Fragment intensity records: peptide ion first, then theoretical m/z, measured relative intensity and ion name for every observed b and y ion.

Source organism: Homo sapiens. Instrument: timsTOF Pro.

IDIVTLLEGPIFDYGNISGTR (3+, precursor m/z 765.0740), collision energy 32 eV
333.188	875	y3
420.220	547	y4
533.304	759	y5
542.318	802	b5
647.347	999	y6
655.403	481	b6
670.336	401	y12(2+)
698.846	503	y13(2+)
704.369	539	y7
768.487	583	b7
867.432	226	y8
897.529	460	b8
954.551	561	b9
976.510	693	y18(2+)
982.459	350	y9
1129.527	503	y10
1164.688	365	b11
1242.611	751	y11

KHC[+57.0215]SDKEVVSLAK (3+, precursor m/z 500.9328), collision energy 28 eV
218.150	682	y2
266.161	587	b2
418.266	809	y4
426.192	896	b3
443.198	602	b7(2+)
492.732	658	b8(2+)
517.334	999	y5
616.403	856	y6
618.319	706	y11(2+)
677.843	919	b12(2+)
686.848	563	y12(2+)
745.445	658	y7
756.346	380	b6
885.388	357	b7
984.457	468	b8

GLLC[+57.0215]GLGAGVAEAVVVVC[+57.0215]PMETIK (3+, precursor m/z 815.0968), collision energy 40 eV
359.694	626	y6(2+)
439.709	795	y7(2+)
444.228	598	b4
490.287	753	y4
501.249	605	b5
614.333	598	b6
621.328	141	y5
718.380	401	y6
742.392	324	b8
799.413	851	b9
878.411	577	y7
898.482	999	b10
969.519	697	b11
977.479	647	y8
1076.548	485	y9
1098.561	535	b12
1169.598	324	b13
1175.616	703	y10
1268.667	155	b14
1274.685	802	y11

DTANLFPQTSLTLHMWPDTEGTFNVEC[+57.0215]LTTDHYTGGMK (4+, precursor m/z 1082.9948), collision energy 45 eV
402.162	643	b4
515.246	976	b5
662.314	775	b6
793.366	612	y7
806.361	496	y14(2+)
908.393	496	y8
1009.441	403	y9
1015.951	751	y18(2+)
1075.505	829	b10
1110.488	356	y10
1130.996	503	y20(2+)
1223.573	743	y11
1237.036	837	y22(2+)
1464.125	999	y25(2+)

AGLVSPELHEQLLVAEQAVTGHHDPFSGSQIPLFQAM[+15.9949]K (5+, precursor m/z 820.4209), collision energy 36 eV
493.244	646	y4
546.299	696	y9(2+)
640.312	803	y5
694.383	637	b13(2+)
753.396	666	y6
779.435	500	b15(2+)
850.449	793	y7
943.505	617	b18(2+)
963.533	656	y8
978.475	999	y17(2+)
1235.645	696	y11
1306.632	578	y24(2+)
1387.758	568	b13
1504.249	891	b29(2+)

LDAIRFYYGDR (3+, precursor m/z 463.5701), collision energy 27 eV
290.146	515	y2
300.155	597	b3
488.735	910	y7(2+)
545.277	969	y8(2+)
638.309	999	y10(2+)
716.409	865	b6
976.464	917	y7